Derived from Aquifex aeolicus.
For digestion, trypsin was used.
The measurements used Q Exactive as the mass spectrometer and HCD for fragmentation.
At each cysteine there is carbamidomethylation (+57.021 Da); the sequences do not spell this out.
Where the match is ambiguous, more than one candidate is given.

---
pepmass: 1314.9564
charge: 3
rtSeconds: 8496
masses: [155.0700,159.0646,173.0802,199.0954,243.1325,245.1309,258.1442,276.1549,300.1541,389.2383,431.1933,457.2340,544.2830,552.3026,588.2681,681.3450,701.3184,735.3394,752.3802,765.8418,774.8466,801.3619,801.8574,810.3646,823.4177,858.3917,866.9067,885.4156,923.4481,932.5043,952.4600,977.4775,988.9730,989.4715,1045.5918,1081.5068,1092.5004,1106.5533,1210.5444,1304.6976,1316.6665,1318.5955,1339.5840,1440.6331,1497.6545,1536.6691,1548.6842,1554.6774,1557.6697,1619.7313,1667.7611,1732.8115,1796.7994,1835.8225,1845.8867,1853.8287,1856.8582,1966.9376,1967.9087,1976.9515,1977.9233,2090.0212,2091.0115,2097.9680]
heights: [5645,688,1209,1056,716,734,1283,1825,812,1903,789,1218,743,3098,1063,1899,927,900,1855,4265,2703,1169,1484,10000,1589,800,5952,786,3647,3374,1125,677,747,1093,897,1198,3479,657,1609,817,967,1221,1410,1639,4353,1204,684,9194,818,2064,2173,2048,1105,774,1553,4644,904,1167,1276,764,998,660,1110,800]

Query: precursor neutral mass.
The calculation (m/z − 1.00728) × 3 returns 3941.847 Da.

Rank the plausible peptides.
DVIEMFNKDPETEAILMIGEIGGTEEEEAAEYIEK
Chance of being right: 99%
Other contenders: none

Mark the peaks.
810.3646 [b14 2+]; 1554.6774 [y14]; 866.9067 [b15 2+]; 1853.8287 [y17]; 1497.6545 [y13]; 765.8418 [b13-H2O 2+]; 923.4481 [b16 2+]; 1092.5004 [b9]; 552.3026 [y4]; 774.8466 [b13 2+]; 1667.7611 [y15]; 1619.7313 [b14]; 1732.8115 [b15]; 389.2383 [y3]; 681.3450 [y5]; 752.3802 [y6]; 276.1549 [y2]; 1440.6331 [y12]; 1210.5444 [y10]; 823.4177 [y7]; 1845.8867 [b16]; 801.8574 [b14-NH3 2+]; 1339.5840 [y11]; 258.1442 [y2-H2O]; 1318.5955 [b11]; 1536.6691 [y14-H2O]; 1081.5068 [y9]; 801.3619 [b14-H2O 2+]; 952.4600 [y8]; 2091.0115 [b18 isotope]; 1796.7994 [y16]; 989.4715 [b17 2+ isotope]; 588.2681 [b5]; 701.3184 [b12-H2O 2+]; 735.3394 [b6]; 300.1541 [IGE internal]; 858.3917 [b15-NH3 2+]; 431.1933 [MIGE internal]; 1835.8225 [y17-H2O]; 988.9730 [b17 2+]; 245.1309 [LM internal]; 243.1325 [IE internal]; 1548.6842 [b13]; 977.4775 [b8]; 2090.0212 [b18]

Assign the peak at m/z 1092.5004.
For m/z 1092.5004, the assignment is b9: the first 9 residues (DVIEMFNKD), charge 1+.